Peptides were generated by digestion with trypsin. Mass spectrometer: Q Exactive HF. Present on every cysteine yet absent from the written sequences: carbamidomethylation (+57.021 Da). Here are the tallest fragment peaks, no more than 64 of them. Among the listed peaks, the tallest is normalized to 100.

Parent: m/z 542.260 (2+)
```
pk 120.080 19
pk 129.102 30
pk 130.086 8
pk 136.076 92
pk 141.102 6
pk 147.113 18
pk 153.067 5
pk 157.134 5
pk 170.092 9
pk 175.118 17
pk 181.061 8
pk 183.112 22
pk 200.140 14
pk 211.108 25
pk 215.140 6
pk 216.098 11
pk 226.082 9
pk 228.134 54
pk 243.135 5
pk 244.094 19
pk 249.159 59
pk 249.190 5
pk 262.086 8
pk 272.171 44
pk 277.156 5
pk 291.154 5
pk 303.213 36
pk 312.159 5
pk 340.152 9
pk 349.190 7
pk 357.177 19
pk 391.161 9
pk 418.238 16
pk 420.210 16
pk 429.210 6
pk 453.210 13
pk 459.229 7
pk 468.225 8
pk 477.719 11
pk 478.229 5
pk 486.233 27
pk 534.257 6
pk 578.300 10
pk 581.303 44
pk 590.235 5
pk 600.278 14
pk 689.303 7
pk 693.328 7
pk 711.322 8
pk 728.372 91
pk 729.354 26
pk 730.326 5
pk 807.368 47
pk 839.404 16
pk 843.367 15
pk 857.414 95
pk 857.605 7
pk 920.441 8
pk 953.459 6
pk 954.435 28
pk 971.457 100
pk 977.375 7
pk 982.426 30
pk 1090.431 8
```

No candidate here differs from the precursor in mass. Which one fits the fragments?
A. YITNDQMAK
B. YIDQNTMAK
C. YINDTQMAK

C.

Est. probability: 99%
Peak annotations: Imm-Y at 136.076; a2 at 249.159; y7 at 807.368; y1-H2O at 129.102; y1 at 147.113; y2-H2O at 200.140; y5 at 578.300; y1-NH3 at 130.086; y8 at 920.441; y3 at 349.190; y6 at 693.328; b5-NH3 at 590.235; b2 at 277.156
Probable second peptide in the scan: INEFYDRK/2 at m/z 542.77, with b2 at 228.134; y2 at 303.213; b3 at 357.177; y3 at 418.238; y4 at 581.303; y5 at 728.372; y6 at 857.414; y7 at 971.457